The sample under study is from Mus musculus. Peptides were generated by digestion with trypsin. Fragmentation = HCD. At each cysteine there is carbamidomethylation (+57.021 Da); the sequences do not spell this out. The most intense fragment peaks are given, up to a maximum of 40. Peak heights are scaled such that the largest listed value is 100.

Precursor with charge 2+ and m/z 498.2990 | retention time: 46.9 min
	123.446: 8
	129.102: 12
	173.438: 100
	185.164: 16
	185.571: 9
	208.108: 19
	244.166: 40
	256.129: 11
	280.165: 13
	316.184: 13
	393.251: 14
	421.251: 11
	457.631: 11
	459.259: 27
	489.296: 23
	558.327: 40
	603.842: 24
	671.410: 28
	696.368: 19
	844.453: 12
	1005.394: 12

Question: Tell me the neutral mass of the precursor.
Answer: The calculation (m/z − 1.00728) × 2 returns 994.583 Da.

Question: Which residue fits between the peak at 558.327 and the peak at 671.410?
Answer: Spacing 113.083 -> leucine or isoleucine (L/I), residue mass 113.084.

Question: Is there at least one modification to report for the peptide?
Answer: Negative.

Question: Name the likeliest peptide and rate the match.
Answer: QPVLVSQPK (99%)

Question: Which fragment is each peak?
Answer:
ion	m/z
y1-H2O	129.102
b2-H2O	208.108
y2	244.166
b4-NH3	421.251
y4	459.259
parent-H2O++	489.296
y5	558.327
y6	671.410

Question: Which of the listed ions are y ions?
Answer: y2, y4, y5 and y6.

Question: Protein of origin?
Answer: Piwi-like protein 1 (Piwil1, Q9JMB7), residues 360 to 368.